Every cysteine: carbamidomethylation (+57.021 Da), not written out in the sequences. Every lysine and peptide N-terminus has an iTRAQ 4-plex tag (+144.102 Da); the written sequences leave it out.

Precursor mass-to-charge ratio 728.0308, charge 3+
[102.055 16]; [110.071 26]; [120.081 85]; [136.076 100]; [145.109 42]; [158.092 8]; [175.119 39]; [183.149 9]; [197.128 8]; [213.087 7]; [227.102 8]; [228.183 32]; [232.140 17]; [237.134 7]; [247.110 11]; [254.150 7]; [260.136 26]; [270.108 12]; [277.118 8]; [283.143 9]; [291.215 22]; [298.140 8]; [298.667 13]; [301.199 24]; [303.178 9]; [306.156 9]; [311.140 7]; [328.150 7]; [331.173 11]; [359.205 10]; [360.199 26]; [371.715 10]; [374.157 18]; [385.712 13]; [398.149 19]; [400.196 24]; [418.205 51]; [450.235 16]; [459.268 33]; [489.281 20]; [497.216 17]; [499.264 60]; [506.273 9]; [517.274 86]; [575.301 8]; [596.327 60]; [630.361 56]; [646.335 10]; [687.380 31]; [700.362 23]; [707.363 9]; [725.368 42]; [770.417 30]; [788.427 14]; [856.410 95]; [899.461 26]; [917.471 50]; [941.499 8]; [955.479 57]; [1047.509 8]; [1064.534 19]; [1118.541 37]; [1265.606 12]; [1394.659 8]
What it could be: {"DASVIGTEFYVMEHVQGR": "high"}
PTMs: only the fixed ones; Chemical formula: C93[13C]3H148N25[15N]O30S; Error: +2.7 ppm; Protein's organism: Mus musculus
Peak identities: 102.06: imm(E), 110.07: imm(H), 120.08: imm(F), 136.08: imm(Y), 145.11: tag ion, 158.09: y1-NH3, 175.12: y1, 232.14: y2, 237.13: HV internal, 260.14: b1, 277.12: EF internal, 283.14: FY-CO internal, 298.67: y5++, 303.18: a2, 311.14: FY internal, 331.17: b2, 360.20: y3, 398.15: MEH internal, 400.20: b3-H2O, 418.21: b3, 459.27: y4, 489.28: a4, 497.22: VMEH internal, 499.26: b4-H2O, 517.27: b4, 596.33: y5, 630.36: b5, 687.38: b6, 707.36: y6-H2O, 725.37: y6, 770.42: b7-H2O, 788.43: b7, 856.41: y7, 899.46: b8-H2O, 917.47: b8, 955.48: y8, 1064.53: b9, 1118.54: y9, 1265.61: y10, 1394.66: y11

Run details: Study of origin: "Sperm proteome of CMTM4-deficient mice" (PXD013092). Derived from Mus musculus. Experimental condition: material: sperm; itraq mix: Cmtm4 knockout and wild type. The peptides result from digestion with trypsin. Measured on Q Exactive.